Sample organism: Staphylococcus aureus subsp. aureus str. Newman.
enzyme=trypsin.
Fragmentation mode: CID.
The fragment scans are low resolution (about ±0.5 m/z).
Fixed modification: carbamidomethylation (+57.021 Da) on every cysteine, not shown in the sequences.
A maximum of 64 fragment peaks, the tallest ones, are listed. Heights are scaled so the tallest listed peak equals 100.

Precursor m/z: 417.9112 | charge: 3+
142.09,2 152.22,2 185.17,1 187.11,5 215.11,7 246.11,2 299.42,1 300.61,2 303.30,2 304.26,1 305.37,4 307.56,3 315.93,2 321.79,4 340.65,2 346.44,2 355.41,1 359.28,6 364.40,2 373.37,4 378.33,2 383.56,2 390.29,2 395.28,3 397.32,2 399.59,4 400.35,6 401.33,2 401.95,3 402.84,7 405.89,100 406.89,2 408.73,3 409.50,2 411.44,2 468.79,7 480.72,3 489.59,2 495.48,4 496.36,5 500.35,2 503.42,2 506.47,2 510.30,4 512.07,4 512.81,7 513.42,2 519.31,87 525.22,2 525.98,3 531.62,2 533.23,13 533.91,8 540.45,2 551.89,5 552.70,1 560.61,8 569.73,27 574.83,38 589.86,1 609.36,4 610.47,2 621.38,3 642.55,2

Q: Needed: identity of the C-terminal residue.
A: It is lysine (K).

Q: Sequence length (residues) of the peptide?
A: Residues: 11.

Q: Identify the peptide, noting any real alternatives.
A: LTTFLEHALAK(+8)
Chance of being right: 0.85
Runners-up: none found

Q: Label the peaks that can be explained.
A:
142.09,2 [?] 152.22,2 [?] 185.17,1 [?] 187.11,5 [a2] 215.11,7 [b2] 246.11,2 [?] 299.42,1 [?] 300.61,2 [?] 303.30,2 [?] 304.26,1 [?] 305.37,4 [?] 307.56,3 [?] 315.93,2 [?] 321.79,4 [?] 340.65,2 [?] 346.44,2 [?] 355.41,1 [?] 359.28,6 [?] 364.40,2 [?] 373.37,4 [?] 378.33,2 [?] 383.56,2 [?] 390.29,2 [?] 395.28,3 [y7 2+] 397.32,2 [?] 399.59,4 [?] 400.35,6 [?] 401.33,2 [?] 401.95,3 [?] 402.84,7 [?] 405.89,100 [?] 406.89,2 [?] 408.73,3 [?] 409.50,2 [?] 411.44,2 [?] 468.79,7 [y8 2+] 480.72,3 [?] 489.59,2 [?] 495.48,4 [?] 496.36,5 [?] 500.35,2 [?] 503.42,2 [?] 506.47,2 [?] 510.30,4 [?] 512.07,4 [?] 512.81,7 [?] 513.42,2 [?] 519.31,87 [y9 2+] 525.22,2 [?] 525.98,3 [?] 531.62,2 [?] 533.23,13 [?] 533.91,8 [?] 540.45,2 [?] 551.89,5 [?] 552.70,1 [?] 560.61,8 [?] 569.73,27 [y10 2+] 574.83,38 [?] 589.86,1 [?] 609.36,4 [?] 610.47,2 [?] 621.38,3 [?] 642.55,2 [?]

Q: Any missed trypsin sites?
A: No.